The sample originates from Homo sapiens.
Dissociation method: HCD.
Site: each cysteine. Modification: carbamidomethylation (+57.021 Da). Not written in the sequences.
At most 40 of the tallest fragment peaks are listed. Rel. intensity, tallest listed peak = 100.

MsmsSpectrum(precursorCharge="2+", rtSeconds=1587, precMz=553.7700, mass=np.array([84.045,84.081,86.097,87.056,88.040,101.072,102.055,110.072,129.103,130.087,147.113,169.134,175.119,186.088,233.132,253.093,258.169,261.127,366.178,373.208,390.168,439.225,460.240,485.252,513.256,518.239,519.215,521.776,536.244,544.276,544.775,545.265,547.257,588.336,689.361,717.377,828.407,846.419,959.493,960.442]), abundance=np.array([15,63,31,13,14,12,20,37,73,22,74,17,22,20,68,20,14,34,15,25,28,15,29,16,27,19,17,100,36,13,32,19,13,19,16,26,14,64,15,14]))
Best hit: M[+15.9949]LEEKSPEK - 0.90
Formula: C46H79N11O18S
Monoisotopic mass: 1105.5325 Da
Error: -6.4 ppm
Share of listed intensity explained: 66%
Bonds covered: 6 of 8
Protein match: Microtubule-associated protein 1A (MAP1A, P78559)
Taxon: Homo sapiens
Precursor neutral mass: 1105.525 Da
Order taken from the database: M1-L2, P7-E8
Assigned peaks: prec-CH4SO^2 (521.776) | y1 (147.113) | y1-H2O (129.103) | a2 (233.132) | y7 (846.419) | immonium K-NH3 (84.081) | b2 (261.127) | immonium L/I (86.097) | y4 (460.240) | b3 (390.168) | y6 (717.377) | y3 (373.208) | y1-NH3 (130.087) | immonium E (102.055) | prec-NH3^2 (545.265) | y5 (588.336) | b4 (519.215) | immonium E-H2O (84.045) | b8 (960.442) | y7-H2O (828.407)